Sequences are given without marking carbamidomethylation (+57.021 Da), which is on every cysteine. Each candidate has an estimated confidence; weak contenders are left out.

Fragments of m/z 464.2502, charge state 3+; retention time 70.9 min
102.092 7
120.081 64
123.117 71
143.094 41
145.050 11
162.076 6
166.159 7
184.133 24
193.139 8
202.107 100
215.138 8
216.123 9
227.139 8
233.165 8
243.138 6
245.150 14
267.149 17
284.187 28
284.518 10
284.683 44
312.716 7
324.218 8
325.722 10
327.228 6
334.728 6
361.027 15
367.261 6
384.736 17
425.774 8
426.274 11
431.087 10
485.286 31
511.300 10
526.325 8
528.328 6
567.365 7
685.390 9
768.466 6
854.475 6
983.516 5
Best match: FFLEETLVQHK, 90%
Formula: C66H99N15O18; Monoisotopic mass: 1389.7293 Da; Precursor error: -0.3 ppm; Intensity explained: 15%; Backbone bonds with an ion: 3 of 10; Residues the ladder does not order: F1-L3, E5-L7, V8-K11
Peak assignments: 120.081 [immonium F] | 267.149 [a_2] | 511.300 [y_4] | 854.475 [y_7] | 983.516 [y_8]

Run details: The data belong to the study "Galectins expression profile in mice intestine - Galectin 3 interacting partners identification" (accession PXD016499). The sample derives from Mus musculus. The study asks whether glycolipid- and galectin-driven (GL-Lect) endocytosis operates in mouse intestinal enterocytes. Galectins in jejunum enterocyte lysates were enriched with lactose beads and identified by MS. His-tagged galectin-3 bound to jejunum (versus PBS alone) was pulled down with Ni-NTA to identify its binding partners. Jejunum enterocyte lysates (Triton X-100/NP40); lactose-agarose pull-down with on-bead trypsin/LysC digestion, or Gal3-His Ni-NTA pull-down, SDS-PAGE band, in-gel digestion, StageTip desalting; nanoLC-MS/MS on Q Exactive HF-X or Orbitrap Fusion. Sample details: strain: C57BL/6; material: jejunum enterocytes. Proteins were subjected to digestion with trypsin. Tandem mass spectra were obtained by HCD.